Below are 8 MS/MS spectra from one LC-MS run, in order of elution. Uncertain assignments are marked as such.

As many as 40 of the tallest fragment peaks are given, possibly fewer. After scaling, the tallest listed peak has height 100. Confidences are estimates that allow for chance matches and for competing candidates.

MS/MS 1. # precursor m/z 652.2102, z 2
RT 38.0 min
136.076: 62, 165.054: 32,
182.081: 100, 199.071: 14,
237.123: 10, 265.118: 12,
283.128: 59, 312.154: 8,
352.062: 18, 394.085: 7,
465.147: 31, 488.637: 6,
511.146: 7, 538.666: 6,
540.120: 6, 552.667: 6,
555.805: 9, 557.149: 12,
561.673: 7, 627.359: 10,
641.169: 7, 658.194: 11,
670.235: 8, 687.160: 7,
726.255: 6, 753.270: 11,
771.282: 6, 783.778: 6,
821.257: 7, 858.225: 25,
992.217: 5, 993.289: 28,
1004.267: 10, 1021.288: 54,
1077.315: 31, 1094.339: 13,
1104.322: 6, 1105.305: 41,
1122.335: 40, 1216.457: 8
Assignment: no confident match

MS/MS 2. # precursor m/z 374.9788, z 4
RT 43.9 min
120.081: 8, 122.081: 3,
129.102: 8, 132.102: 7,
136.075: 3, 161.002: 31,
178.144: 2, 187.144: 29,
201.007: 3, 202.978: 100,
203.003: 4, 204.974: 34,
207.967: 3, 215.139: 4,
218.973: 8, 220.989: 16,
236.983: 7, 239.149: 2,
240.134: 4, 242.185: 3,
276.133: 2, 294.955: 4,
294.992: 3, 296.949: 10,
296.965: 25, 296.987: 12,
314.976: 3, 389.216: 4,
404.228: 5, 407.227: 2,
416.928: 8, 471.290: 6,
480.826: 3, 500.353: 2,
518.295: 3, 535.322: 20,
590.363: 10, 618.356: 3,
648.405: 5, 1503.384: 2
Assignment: unidentified

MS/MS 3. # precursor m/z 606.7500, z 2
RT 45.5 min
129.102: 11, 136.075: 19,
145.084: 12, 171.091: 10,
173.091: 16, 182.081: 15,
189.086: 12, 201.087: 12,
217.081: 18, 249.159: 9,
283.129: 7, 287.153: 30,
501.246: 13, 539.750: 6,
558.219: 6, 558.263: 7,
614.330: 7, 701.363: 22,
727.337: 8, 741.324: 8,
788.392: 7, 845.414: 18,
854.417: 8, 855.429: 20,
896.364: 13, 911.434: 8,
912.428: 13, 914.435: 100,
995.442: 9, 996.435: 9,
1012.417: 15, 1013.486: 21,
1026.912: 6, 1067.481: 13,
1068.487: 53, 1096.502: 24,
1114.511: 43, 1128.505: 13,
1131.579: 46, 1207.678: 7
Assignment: no confident match

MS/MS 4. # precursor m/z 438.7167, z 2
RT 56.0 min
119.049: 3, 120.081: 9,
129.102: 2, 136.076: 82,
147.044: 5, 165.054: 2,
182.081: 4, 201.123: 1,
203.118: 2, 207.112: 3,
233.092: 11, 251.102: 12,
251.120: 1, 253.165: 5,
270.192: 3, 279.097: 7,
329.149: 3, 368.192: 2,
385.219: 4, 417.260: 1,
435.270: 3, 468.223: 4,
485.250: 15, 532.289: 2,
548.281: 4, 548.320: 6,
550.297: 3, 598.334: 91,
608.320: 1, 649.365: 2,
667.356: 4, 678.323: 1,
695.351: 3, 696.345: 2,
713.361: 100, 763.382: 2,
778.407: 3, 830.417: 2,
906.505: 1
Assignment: no peptide assigned

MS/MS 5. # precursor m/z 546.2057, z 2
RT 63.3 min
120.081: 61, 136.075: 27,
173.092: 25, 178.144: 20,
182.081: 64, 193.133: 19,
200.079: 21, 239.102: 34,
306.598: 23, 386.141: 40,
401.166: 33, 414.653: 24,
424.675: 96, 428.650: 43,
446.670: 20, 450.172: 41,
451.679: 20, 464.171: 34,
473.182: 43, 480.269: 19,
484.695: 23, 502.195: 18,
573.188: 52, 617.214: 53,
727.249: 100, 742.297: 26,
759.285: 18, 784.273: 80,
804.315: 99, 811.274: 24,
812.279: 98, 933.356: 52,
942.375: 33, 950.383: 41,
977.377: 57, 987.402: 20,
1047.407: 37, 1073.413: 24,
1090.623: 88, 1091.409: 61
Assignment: no peptide assigned

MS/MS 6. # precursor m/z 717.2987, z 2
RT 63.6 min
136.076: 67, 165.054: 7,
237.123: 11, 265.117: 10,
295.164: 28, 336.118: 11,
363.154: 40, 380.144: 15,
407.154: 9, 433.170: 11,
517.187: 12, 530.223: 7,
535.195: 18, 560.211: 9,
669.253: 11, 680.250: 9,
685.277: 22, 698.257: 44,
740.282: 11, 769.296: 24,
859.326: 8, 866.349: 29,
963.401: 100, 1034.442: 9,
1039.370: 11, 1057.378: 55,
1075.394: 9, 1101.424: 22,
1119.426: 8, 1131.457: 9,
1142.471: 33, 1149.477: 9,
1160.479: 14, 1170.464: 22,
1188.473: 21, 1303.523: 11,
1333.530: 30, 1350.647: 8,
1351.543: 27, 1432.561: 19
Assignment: unknown

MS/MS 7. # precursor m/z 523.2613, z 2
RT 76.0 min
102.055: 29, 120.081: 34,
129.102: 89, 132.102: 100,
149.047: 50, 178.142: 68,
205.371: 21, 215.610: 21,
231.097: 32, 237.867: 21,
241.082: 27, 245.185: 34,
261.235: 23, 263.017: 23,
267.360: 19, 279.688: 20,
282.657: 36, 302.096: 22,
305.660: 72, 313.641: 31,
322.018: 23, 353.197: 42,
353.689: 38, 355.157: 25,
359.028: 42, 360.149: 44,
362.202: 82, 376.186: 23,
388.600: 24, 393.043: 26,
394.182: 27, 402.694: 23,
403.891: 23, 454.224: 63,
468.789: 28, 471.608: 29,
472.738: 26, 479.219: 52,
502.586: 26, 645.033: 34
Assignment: unknown

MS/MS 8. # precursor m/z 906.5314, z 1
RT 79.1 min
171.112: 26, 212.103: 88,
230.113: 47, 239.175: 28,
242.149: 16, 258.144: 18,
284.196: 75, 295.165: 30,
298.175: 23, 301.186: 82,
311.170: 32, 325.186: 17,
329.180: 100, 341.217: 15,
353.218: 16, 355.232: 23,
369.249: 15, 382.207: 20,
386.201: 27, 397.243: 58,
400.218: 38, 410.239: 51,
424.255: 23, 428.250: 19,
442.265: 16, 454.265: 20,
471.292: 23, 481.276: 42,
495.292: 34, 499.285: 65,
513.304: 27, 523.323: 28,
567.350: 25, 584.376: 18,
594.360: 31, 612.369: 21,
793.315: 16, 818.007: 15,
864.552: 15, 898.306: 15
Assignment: ASAVIGLLY, 0.80; else IAGSAVLLY, 0.10
Matched peaks (best match): 230.113: b3, 258.144: SAV internal, 284.196: AVI internal, 295.165: y2, 301.186: a4, 311.170: b4-H2O, 329.180: b4, 341.217: AVIG internal, 424.255: b5-H2O, 442.265: b5, 471.292: a6, 481.276: b6-H2O, 499.285: b6, 584.376: a7, 594.360: b7-H2O, 612.369: b7

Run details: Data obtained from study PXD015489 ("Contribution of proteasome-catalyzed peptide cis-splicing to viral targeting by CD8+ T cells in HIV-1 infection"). The sample was sourced from Homo sapiens. The study asks whether proteasome-catalyzed peptide cis-splicing generates HLA class I-bound HIV-1 epitopes on infected cells. HLA-I peptides were immunoprecipitated from HIV-1-infected and uninfected human cell lines (C8166 T cells and CD4.221 single HLA allele transfectants) and sequenced de novo by LC-MS/MS to find spliced viral peptides. Conditions of this sample: strain: C8166; material: T cell line cells; treatment: HIV-1 IIIB infection; extract: HLA class I-bound peptides (W6/32 immunoprecipitation). No digest: the peptides were measured without adding a protease. Acquired on Orbitrap Fusion Lumos.